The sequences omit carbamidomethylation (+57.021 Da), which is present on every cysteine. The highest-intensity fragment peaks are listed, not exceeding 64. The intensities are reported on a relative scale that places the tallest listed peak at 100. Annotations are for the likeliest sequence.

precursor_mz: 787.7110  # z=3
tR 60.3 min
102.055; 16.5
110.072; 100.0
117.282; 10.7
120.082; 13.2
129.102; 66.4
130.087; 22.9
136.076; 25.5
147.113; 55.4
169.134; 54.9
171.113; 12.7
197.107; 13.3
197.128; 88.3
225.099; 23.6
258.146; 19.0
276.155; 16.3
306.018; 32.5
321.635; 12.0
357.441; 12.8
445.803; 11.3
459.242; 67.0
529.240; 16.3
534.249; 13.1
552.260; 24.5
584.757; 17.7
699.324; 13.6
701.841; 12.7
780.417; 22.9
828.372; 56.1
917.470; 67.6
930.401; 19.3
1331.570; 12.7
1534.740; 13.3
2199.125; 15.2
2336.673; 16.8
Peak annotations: 102.055 -> Imm-E; 110.072 -> Imm-H; 120.082 -> Imm-F; 129.102 -> y1-H2O; 130.087 -> y1-NH3; 136.076 -> Imm-Y; 147.113 -> y1; 169.134 -> a2; 197.128 -> b2; 225.099 -> SH internal; 258.146 -> y2-H2O; 276.155 -> y2; 459.242 -> y7++; 529.240 -> IHYD internal; 534.249 -> b5-H2O; 552.260 -> b5; 584.757 -> b10++; 699.324 -> b6; 780.417 -> y6; 828.372 -> b7; 917.470 -> y7; 930.401 -> b15++; 1331.570 -> b11
Ranking:
  (+26)-VAMSHFEPNEYIHYDLLEK (prob. 0.90)
Bonds covered: 11 of 18 | Protein match: Aconitate hydratase, mitochondrial (ACO2, Q99798) | Location: 32-50 | Neutral mass: 2360.111 Da

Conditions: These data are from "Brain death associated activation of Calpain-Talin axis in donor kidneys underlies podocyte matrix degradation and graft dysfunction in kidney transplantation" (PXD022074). organism=Homo sapiens. Sample details: run type: fraction series; material: kidney cortex biopsy, pooled; fraction: gel slice 09. Proteins were digested with trypsin. For these measurements the instrument was Q Exactive HF.